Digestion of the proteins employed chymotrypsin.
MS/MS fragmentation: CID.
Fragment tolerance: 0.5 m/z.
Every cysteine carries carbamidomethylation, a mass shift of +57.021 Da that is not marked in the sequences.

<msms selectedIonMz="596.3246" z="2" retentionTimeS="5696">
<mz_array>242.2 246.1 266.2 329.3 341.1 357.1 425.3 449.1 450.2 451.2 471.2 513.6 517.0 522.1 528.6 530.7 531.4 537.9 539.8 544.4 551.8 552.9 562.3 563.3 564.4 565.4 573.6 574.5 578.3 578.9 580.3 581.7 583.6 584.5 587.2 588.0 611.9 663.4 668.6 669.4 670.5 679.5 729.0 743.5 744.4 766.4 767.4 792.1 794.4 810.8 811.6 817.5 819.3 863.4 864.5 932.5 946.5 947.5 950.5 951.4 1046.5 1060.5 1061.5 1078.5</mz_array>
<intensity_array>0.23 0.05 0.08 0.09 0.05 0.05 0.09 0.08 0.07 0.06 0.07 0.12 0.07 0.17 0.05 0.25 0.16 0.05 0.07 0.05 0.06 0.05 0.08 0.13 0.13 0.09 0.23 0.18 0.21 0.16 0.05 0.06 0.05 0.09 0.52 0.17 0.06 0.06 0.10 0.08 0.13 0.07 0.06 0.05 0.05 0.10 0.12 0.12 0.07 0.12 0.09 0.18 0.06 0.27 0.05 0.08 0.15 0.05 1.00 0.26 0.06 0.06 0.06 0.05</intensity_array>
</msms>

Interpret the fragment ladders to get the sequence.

Precursor at m/z 596.3246 and 2+, hence neutral mass 1190.635 Da.

y ladder as read from the C-terminus, with water plus a proton (19.018) as the base:
y2 246.1: +227.1 = a mass that would fit A + R, or K/Q + V, or L/I + N
y4 522.1: +276.0 = a mass that would fit E + F, or E + M(+15.99), or L/I + Y
y6 766.4: +244.3 = a mass that would fit D + E, or F + P, or L/I + M, or M(+15.99) + P
y7 863.4: +97.0 = P
y8 950.5: +87.1 = S
y9 1078.5: +128.0 = K/Q
Last y ion to whole peptide (MH+): 113.1 = L/I

The b ions, taken from the N-terminus, build up from a proton (1.007):
b2 242.2: +241.2 = a mass that would fit K/Q + L/I
b3 329.3: +87.1 = S
b ion 670.5: +341.2 = residues not identified by this step
b ion 817.5: +147.0 = F
b ion 946.5: +129.0 = E
Gap from the last b ion to MH+ - H2O: 227.1 = a mass that would fit A + R, or K/Q + V, or L/I + N

That gives L(K/Q)SP[244.3]FE[227.1]; these steps do not settle the rest. Each L may be isoleucine.

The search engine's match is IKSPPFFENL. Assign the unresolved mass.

PF accounts for the 244.3 gap (calc. 244.121).
NL accounts for the 227.1 gap (calc. 227.127).
Total: 1190.634 Da calculated, 1190.635 Da from the precursor.

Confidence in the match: confident
Identified fragments:
242.2 b2
246.1 y2
329.3 b3
357.1 y3-H2O
522.1 y4
539.8 y9++
587.2 p-H2O++
670.5 b6
766.4 y6
817.5 b7
863.4 y7
864.5 y7 M+1
932.5 y8-H2O
946.5 b8
947.5 b8 M+1
950.5 y8
951.4 y8 M+1
1061.5 y9-NH3
1078.5 y9